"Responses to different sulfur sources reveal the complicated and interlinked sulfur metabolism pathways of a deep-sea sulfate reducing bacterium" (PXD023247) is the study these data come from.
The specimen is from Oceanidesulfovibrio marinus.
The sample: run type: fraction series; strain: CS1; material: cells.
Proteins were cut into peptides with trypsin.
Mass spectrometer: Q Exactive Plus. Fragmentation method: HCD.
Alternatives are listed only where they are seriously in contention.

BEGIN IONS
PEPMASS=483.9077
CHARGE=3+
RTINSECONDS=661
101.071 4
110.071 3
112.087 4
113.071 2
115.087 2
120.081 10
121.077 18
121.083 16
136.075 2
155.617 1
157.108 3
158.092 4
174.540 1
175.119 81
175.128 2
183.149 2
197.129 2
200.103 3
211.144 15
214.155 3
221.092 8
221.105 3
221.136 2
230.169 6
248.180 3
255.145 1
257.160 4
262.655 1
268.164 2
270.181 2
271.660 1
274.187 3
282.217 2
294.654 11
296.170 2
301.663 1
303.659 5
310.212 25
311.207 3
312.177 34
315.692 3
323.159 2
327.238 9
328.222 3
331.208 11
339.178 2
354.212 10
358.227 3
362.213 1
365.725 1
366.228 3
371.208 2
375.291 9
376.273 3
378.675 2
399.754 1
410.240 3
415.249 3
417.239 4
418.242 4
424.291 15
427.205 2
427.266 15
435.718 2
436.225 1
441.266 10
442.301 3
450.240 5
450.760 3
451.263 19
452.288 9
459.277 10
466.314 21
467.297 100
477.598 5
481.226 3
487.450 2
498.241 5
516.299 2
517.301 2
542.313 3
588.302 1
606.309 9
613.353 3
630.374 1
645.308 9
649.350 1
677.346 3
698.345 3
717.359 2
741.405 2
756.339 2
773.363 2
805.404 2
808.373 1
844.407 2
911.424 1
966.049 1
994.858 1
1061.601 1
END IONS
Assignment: (+229.16)-GATM(+15.99)AQFADHR, probability 99%
Modifications: a TMT 6/10/11-plex tag on the N-terminus and oxidation on M4 | Formula: C58[13C]4H97N18[15N]O19S | Theoretical neutral mass: 1448.7033 Da | Explained intensity: 34% | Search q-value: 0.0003 | Order not fixed by the main ion series: G1-A2
Fragment matches: 101.071 is imm(Q), 110.071 is imm(H), 112.087 is imm(R-NH3), 120.081 is imm(F), 157.108 is y_1-H2O, 158.092 is y_1-NH3, 175.119 is y_1, 230.169 is tag ion, 312.177 is y_2, 323.159 is y_5^2, 358.227 is b_2, 378.675 is y_6-NH3^2, 427.205 is y_3, 441.266 is b_3-H2O, 459.277 is b_3, 498.241 is y_4, 542.313 is b_4-CH4SO, 588.302 is b_4-H2O, 606.309 is b_4, 613.353 is b_5-CH4SO, 645.308 is y_5, 649.350 is a_5, 677.346 is b_5, 741.405 is b_6-CH4SO, 756.339 is y_6-NH3, 773.363 is y_6, 805.404 is b_6, 844.407 is y_7